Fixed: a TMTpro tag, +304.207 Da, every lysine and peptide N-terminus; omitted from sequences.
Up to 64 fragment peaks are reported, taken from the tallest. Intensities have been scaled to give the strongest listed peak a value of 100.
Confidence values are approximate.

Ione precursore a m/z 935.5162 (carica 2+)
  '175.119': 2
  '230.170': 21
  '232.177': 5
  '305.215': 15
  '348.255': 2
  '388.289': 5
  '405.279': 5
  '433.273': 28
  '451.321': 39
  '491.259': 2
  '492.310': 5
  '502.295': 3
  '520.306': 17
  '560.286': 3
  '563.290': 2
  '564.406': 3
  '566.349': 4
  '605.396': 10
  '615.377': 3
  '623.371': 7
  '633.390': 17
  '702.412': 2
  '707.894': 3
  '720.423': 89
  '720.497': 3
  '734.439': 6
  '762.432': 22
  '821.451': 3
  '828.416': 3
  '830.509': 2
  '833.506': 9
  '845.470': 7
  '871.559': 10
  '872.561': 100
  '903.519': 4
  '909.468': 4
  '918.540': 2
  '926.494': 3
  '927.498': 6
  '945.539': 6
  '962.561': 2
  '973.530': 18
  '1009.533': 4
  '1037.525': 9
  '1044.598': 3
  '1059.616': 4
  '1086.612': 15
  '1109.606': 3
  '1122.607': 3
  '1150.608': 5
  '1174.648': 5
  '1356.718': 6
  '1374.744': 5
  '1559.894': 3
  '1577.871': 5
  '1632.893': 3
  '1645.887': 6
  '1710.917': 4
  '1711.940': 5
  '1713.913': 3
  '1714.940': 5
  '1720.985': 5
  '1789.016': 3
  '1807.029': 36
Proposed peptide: QSIEM(ox)QLPGDK
Confidence: 0.99
Competing matches: nothing close
Modifications: oxidation on M5
Calculated mass: 1869.0163 Da
Precursor mass error: +0.8 ppm
Bonds covered: 10 of 10
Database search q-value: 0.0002
Source protein: Sucrase-isomaltase, intestinal (Mgam, A0A571BF69)
Precursor neutral mass: 1869.018 Da
Order not fixed by the main ion series: none
Assigned peaks:
- y4, 720.423
- y1, 451.321
- b1, 433.273
- b4, 762.432
- b6-CH4SO, 973.530
- b2, 520.306
- b3, 633.390
- whole tag, 305.215
- b7-CH4SO, 1086.612
- a3, 605.396
- b6, 1037.525
- y5, 833.506
- b5-CH4SO, 845.470
- y3, 623.371
- a4, 734.439
- b7, 1150.608
- a1, 405.279
- a2, 492.310
- b5, 909.468
- y2, 566.349
- a6, 1009.533
- parent-CH4SO++, 903.519
- y7-CH4SO, 1044.598
- b3-H2O, 615.377
- b2-H2O, 502.295
- y4-H2O, 702.412

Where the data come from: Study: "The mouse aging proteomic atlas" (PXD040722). The origin of the sample is Mus musculus. Experimental condition: strain: C57BL/6J; genotype: wild type; mixed in run: ages 6, 15, 24 and 30 months. Proteins were subjected to digestion with trypsin. The mass spectrometer used for acquisition was Orbitrap Fusion Lumos.